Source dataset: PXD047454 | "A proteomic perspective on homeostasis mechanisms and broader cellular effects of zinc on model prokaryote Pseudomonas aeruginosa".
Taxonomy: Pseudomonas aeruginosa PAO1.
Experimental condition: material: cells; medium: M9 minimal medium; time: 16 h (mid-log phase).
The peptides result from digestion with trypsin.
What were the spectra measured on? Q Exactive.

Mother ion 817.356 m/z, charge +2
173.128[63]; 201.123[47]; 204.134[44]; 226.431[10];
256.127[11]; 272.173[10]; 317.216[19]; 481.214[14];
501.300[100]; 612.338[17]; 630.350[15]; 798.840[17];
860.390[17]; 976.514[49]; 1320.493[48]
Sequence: LSLDDDDDDEPSLGK
Posterior probability: 99%
Modified residues: none
Explained intensity: 77%
Backbone bonds with an ion: 7 of 14
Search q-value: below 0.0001
Species: Pseudomonas aeruginosa
Residues the ladder does not order: L1-S2, P11-S12, G14-K15
Peak identities:
173.128[63] [a2]; 201.123[47] [b2]; 204.134[44] [y2]; 226.431[10] [none];
256.127[11] [none]; 272.173[10] [none]; 317.216[19] [y3]; 481.214[14] [none];
501.300[100] [y5]; 612.338[17] [y6-H2O]; 630.350[15] [y6]; 798.840[17] [none];
860.390[17] [y8]; 976.514[49] [none]; 1320.493[48] [y12]